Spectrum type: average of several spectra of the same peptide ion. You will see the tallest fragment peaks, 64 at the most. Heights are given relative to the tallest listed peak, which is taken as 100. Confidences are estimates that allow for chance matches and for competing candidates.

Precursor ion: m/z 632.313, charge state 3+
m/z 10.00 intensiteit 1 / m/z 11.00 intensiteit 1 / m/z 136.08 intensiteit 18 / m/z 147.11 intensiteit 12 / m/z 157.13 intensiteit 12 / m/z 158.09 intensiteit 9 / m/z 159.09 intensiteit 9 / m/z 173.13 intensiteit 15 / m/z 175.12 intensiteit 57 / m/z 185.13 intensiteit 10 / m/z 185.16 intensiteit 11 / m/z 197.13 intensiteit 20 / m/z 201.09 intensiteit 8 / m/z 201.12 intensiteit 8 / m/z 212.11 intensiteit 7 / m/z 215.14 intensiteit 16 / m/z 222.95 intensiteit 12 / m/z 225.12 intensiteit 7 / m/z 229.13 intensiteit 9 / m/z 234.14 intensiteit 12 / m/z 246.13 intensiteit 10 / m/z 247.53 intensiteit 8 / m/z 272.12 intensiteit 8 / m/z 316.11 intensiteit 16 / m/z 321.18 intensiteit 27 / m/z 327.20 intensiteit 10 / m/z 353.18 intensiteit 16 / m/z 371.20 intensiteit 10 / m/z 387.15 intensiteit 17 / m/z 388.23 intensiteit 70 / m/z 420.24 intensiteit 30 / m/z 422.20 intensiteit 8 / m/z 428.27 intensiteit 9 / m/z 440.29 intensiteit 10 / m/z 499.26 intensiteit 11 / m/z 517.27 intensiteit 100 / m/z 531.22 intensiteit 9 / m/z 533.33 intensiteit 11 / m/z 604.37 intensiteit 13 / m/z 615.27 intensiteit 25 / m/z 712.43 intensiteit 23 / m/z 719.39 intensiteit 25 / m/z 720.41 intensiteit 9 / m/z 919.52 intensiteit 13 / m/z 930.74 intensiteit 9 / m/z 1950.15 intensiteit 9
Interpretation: ELQC[Carbamidomethyl]INMSSLDALVSSK, probability 0.99
Formula: C78H135N21O29S2; Theoretical neutral mass: 1893.9176 Da; Protein: 2,7-anhydro-N-acetylneuraminate hydratase (nanY, P39353); Location: 43-59; Protein's organism: Escherichia coli
Marked peaks: 147.11 (y1+); 215.14 (a2+); 225.12 (b2-H2O+); 234.14 (y2+); 321.18 (y3+); 353.18 (b3-H2O+); 420.24 (y4+); 531.22 (b4+); 533.33 (y5+); 604.37 (y6+); 719.39 (y7+); 919.52 (y9+)

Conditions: The material is from Escherichia coli. Fragmentation type: HCD.